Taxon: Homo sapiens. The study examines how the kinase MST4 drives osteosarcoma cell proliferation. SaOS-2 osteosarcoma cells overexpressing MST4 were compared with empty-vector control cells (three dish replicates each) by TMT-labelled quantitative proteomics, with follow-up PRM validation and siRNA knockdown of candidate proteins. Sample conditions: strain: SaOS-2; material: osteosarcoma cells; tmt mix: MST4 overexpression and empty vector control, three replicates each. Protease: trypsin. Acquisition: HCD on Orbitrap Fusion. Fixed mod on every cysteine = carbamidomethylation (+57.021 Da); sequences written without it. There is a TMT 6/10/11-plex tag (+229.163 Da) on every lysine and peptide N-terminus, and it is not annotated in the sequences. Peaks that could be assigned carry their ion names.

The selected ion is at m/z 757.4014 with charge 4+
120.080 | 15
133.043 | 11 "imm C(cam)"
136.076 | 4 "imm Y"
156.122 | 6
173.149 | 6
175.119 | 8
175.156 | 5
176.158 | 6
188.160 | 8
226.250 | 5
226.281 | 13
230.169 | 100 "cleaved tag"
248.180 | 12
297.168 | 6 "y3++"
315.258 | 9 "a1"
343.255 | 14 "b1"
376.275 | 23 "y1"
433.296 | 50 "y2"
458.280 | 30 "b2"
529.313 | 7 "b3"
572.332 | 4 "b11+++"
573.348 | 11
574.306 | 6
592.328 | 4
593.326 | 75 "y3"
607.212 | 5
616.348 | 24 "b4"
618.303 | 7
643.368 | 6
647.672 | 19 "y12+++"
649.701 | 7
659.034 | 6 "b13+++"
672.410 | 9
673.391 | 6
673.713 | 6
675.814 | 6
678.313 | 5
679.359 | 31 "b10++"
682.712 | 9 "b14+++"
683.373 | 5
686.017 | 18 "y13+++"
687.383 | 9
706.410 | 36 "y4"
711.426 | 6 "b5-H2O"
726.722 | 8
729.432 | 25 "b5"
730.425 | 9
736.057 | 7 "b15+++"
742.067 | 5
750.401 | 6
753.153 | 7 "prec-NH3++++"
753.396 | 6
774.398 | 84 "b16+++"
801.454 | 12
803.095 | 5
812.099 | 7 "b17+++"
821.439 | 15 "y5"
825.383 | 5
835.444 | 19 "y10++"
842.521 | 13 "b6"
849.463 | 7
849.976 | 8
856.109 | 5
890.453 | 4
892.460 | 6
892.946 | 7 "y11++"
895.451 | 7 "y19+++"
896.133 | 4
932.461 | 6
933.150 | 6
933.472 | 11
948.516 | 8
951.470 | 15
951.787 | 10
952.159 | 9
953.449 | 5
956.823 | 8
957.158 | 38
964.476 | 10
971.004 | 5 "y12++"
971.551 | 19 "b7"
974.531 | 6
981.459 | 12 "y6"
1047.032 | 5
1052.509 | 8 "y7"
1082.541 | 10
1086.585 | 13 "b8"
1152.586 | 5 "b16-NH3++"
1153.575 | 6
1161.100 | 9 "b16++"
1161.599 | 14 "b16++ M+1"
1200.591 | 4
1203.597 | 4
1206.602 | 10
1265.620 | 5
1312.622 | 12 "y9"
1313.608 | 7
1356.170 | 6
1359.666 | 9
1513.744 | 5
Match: LDASILEDRDKPYACDICGK (99%)
PTMs: only the fixed ones; Chemical formula: C122[13C]12H219N30[15N]3O41S2; Monoisotopic mass: 3025.5821 Da; Matched intensity: 62%; Backbone bonds with an ion: 18 of 19; Source protein: Zinc finger protein ubi-d4 (DPF2, Q92785); Stretches of unproven order: P12-Y13